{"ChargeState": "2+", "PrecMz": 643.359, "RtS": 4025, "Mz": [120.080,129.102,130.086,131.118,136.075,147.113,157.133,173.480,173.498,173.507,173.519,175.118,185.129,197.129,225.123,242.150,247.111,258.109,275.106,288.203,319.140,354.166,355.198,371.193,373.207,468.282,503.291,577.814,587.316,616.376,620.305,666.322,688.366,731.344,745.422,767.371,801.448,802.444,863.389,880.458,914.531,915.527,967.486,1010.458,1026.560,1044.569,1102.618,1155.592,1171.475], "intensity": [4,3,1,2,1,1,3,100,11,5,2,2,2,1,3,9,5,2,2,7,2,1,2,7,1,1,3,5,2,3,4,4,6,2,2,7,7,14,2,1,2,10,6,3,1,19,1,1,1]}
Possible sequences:
1) IQELGEITNLR | very high
Modifications: none | Chemical formula: C55H96N16O19 | Theoretical neutral mass: 1284.7038 Da | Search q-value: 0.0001 | Observed mass: 1284.703 Da
Matched peaks: y1 = 175.118, b2-NH3 = 225.123, b2 = 242.150, y2 = 288.203, b3-NH3 = 354.166, b3 = 371.193, y4 = 503.291, y10-H2O 2+ = 577.814, y5 = 616.376, y6 = 745.422, y7 = 802.444, y8 = 915.527, y9-H2O = 1026.560, y9 = 1044.569, y10-NH3 = 1155.592

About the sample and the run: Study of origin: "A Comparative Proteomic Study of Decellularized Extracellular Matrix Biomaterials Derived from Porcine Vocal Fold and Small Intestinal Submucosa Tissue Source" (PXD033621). The material is from Sus scrofa. Experimental condition: material: vocal fold; treatment: decellularized. The proteins had been digested by trypsin. For these measurements the instrument was Orbitrap Fusion.